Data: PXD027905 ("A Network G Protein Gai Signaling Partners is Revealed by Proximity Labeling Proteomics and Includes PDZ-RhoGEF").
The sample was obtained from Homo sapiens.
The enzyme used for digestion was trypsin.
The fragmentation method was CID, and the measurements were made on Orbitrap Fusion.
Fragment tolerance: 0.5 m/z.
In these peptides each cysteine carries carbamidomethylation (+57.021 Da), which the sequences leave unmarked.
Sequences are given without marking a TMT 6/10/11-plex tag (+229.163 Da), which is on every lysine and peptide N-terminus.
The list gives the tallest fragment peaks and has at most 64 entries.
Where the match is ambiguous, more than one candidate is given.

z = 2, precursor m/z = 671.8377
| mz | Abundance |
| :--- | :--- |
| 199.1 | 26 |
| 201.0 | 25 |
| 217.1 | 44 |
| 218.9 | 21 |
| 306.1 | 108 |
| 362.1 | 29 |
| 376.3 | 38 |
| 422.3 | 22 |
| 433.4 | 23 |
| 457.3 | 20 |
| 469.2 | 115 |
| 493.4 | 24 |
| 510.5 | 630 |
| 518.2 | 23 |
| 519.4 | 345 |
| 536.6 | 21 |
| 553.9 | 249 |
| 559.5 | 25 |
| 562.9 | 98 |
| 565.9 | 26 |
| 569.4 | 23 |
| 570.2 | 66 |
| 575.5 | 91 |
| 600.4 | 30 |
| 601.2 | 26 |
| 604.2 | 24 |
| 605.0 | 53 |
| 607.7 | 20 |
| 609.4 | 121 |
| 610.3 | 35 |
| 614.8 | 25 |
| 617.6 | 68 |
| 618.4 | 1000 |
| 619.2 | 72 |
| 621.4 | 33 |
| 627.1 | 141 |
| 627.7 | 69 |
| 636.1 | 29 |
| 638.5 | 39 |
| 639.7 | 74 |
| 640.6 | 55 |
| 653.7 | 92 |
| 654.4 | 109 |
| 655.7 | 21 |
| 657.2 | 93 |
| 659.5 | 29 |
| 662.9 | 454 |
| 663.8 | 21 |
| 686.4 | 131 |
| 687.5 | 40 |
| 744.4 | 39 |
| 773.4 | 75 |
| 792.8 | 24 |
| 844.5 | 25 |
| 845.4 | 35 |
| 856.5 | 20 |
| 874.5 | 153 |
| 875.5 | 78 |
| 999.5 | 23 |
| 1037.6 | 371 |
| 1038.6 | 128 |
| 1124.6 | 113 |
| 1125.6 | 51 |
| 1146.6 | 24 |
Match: LNTQSTYSEA, probability 99%
PTMs: only the fixed ones; Monoisotopic mass: 1341.6615 Da; Share of listed intensity explained: 33%; Bonds covered: 6 of 9; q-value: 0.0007; From protein: Neuropilin-1 (NRP1, O14786); Protein positions: 914-923; Species: Homo sapiens
Matched peaks: 201.0 (y2-H2O), 306.1 (y3), 457.3 (b2), 469.2 (y4), 570.2 (y5), 657.2 (y6), 662.9 (precursor-H2O++), 686.4 (b4), 687.5 (b4 isotope), 773.4 (b5), 856.5 (b6-H2O), 874.5 (b6), 875.5 (b6 isotope), 1037.6 (b7), 1038.6 (b7 isotope), 1124.6 (b8), 1125.6 (b8 isotope)